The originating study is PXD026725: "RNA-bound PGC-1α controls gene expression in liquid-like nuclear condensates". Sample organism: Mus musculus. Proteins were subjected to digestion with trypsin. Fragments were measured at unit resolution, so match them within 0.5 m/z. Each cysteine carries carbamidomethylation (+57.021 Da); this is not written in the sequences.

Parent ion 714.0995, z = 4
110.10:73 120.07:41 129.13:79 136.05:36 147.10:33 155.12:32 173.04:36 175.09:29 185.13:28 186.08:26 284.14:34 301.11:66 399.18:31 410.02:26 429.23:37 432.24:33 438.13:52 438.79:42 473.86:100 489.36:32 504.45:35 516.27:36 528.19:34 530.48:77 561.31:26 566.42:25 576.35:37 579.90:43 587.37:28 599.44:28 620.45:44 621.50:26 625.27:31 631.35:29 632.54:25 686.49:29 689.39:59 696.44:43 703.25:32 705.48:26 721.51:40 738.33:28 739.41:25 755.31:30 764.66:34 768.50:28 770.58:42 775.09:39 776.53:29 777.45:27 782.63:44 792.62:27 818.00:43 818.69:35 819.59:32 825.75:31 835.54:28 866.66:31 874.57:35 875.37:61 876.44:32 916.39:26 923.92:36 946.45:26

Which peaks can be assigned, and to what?
y1-H2O 129.13
Imm-H 110.10
b3 301.11
b6 689.39
b14++ 782.63
y5 620.45
b15++ 818.00
y6 721.51
b4 429.23
b5 576.35
b17++ 923.92
b16++ 874.57
y1 147.10
y4 489.36
y7 835.54
b7-H2O 768.50

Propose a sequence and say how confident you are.
KDGQM(ox)LPGEDEPLHALVTANTMENVK
Match probability: 99%
Could also be: nothing close

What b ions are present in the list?
b3, b4, b5, b6, b14, b15, b16 and b17.

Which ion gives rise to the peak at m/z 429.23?
The peak at m/z 429.23 comes from b4, that is, the first 4 residues (KDGQ), charge 1+.

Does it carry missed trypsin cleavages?
No cut occurred after K1, so the count is 1.

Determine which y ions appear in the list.
y1, y4, y5, y6 and y7.